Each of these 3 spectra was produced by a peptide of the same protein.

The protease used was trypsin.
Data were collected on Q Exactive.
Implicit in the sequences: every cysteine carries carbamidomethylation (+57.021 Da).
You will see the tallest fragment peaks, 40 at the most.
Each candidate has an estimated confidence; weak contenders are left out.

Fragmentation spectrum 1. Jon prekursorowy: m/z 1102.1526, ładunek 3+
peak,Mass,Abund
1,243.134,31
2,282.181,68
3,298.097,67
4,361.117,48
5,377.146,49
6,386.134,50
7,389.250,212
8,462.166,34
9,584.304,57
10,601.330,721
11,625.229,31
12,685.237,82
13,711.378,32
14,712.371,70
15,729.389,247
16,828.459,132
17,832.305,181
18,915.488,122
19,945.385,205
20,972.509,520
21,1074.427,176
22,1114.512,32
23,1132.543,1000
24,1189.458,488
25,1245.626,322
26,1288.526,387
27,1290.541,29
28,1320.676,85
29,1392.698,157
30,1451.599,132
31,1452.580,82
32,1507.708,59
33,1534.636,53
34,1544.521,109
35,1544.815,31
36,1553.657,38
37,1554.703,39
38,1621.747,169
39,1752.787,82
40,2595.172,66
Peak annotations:
1132.543: y10
601.330: y5
972.509: y9
1189.458: b10
1288.526: b11
1245.626: y11
729.389: y6
389.250: y3
945.385: b8
832.305: b7
1074.427: b9
1621.747: y14
1392.698: y12
828.459: y7
1451.599: b12
915.488: y8
1752.787: y15
685.237: b6
712.371: y6-NH3
298.097: b2
1507.708: y13
584.304: y5-NH3
1534.636: b13-H2O
377.146: int NDF
361.117: int MND
462.166: int TMND
711.378: y6-H2O
243.134: int LE
Candidates:
1. CHANSDFLEDVYTMNDFICGSVQPDTLR (secure, 99%)

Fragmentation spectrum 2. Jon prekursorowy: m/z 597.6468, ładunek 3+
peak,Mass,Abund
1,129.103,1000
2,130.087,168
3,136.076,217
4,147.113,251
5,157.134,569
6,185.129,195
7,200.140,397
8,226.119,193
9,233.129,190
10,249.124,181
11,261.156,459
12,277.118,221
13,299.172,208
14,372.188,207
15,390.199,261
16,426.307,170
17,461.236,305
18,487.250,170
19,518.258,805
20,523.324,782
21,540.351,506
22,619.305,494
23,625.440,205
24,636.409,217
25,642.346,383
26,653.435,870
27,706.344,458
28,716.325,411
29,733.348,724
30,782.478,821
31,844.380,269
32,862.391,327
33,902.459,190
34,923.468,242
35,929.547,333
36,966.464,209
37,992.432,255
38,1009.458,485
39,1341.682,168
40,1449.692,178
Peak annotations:
129.103: y1-H2O
653.435: b6
782.478: b7
518.258: y5
523.324: b5-NH3
733.348: y7
157.134: int LA-CO
540.351: b5
619.305: y6
1009.458: y9
261.156: y2
716.325: y7-NH3
929.547: b8
862.391: y8
461.236: y4
844.380: y8-H2O
390.199: y3
992.432: y9-NH3
147.113: y1
277.118: int EF
636.409: b6-NH3
299.172: int LAN
372.188: y3-H2O
625.440: a6
185.129: int LA
249.124: int EF-CO
426.307: b4
130.087: y1-NH3
Candidates:
1. KLLANIEFENTGAENK (secure, 99%)

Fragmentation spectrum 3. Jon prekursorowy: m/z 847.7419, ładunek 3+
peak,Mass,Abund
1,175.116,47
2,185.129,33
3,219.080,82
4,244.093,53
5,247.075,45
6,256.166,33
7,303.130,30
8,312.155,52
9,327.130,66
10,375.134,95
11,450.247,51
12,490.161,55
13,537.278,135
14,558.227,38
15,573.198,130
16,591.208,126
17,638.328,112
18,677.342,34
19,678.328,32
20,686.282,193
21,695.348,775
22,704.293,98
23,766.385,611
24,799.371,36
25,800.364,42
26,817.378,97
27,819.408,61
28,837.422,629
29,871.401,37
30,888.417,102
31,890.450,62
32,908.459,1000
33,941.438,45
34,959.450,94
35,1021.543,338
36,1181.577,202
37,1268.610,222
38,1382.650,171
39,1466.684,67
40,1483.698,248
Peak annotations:
908.459: y9
695.348: y6
837.422: y8
766.385: y7
1021.543: y10
1483.698: y14
1268.610: y12
1181.577: y11
686.282: b6-H2O
1382.650: y13
537.278: y4
573.198: b5-H2O
591.208: b5
638.328: y5
888.417: b8
704.293: b6
817.378: b7
375.134: b3
959.450: b9
219.080: a2
1466.684: y14-NH3
890.450: y9-H2O
819.408: y8-H2O
490.161: b4
244.093: int QD
450.247: y3
941.438: b9-H2O
247.075: b2
799.371: b7-H2O
677.342: y6-H2O
256.166: int IAA
185.129: int IA
678.328: y6-NH3
303.130: int TNS
Candidates:
1. DMQDTIIAAVTNSCIAAAGTSFQR (secure, 99%)

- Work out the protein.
  Beta-galactosidase (lacZ, A0A0B7GXG2, Treponema phagedenis).

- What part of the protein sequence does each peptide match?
  KLLANIEFENTGAENK (182-197), DMQDTIIAAVTNSCIAAAGTSFQR (207-230), CHANSDFLEDVYTMNDFICGSVQPDTLR (425-452).

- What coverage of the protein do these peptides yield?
  9% of the protein: 68 of 755 residues.